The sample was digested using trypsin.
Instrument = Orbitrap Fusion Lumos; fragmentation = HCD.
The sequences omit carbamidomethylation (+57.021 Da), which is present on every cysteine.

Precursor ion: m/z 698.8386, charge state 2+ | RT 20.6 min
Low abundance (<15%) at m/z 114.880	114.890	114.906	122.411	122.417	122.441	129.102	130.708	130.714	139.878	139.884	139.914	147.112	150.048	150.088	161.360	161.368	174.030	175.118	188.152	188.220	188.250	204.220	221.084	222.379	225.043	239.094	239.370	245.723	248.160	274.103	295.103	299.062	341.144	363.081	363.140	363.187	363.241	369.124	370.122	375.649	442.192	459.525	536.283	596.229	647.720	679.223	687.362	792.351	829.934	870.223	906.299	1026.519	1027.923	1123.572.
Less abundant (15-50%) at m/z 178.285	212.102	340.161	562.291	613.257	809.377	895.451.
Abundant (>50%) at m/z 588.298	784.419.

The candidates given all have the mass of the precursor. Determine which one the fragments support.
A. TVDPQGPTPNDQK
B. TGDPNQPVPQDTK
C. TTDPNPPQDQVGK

B
Tally of matched b and y ions: 1 for A, 12 for B and 1 for C.

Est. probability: 0.99
Labelled peaks: 129.102 -> y1-H2O; 147.112 -> y1; 212.102 -> int. PN; 248.160 -> y2; 274.103 -> b3; 340.161 -> int. PNQ; 341.144 -> int. PQD; 363.187 -> y3; 442.192 -> int. PQDT; 536.283 -> int. PNQPV; 562.291 -> y10++; 588.298 -> y5; 596.229 -> b6-NH3; 613.257 -> b6; 687.362 -> y6; 784.419 -> y7; 792.351 -> b8-NH3; 809.377 -> b8; 895.451 -> y8-NH3; 1026.519 -> y9; 1123.572 -> y10